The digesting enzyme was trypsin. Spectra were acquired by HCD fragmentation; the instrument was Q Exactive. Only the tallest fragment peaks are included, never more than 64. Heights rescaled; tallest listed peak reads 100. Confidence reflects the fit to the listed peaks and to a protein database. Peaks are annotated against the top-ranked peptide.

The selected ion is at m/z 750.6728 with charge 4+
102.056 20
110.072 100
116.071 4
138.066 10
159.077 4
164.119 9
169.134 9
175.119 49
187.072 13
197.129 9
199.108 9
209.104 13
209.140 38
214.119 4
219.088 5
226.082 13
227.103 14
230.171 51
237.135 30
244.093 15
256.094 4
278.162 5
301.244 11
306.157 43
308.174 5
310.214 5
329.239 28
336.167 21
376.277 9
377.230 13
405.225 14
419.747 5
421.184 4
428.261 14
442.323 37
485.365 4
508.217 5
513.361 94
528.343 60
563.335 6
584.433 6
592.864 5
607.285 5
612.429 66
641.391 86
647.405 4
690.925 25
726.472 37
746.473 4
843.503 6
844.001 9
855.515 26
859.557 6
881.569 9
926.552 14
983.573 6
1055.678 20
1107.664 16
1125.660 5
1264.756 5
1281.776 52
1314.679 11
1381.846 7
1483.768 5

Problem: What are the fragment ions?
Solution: y1 = 175.119 | y3 = 647.405 | y4 = 746.473 | y5 = 859.557 | y7 = 1055.678 | y7^2 = 528.343 | y8^2 = 592.864 | y9 = 1281.776 | y9^2 = 641.391 | y10^2 = 690.925 | y13^2 = 843.503 | b1 = 329.239 | b2 = 442.323 | b3 = 513.361 | b4 = 612.429 | b5 = 726.472 | b6 = 855.515 | b7 = 926.552 | b8 = 983.573 | b11 = 1314.679 | y9-NH3 = 1264.756 | a1 = 301.244 | a3 = 485.365 | a4 = 584.433 | internal GE-CO = 159.077 | internal VP-CO = 169.134 | internal GE = 187.072 | internal VP = 197.129 | internal PE-CO = 199.108 | internal AH = 209.104 | internal HV-CO = 209.140 | internal VN = 214.119 | internal NE-H2O = 226.082 | internal PE = 227.103 | internal HV = 237.135 | internal NE = 244.093 | internal PAH = 306.157 | internal AHV = 308.174 | internal PVL = 310.214 | internal PAHV = 405.225 | internal DPAH = 421.184 | internal PVLVK(+229.16)D = 881.569 | imm E = 102.056 | imm H = 110.072 | tag ion = 230.171 | y13^2 13C = 844.001

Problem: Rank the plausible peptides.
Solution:
1. (+229.16)-VLAVNEAGESDPAHVPEPVLVK(+229.16)DR - near certain

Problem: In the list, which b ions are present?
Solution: b1, b2, b3, b4, b5, b6, b7, b8 and b11.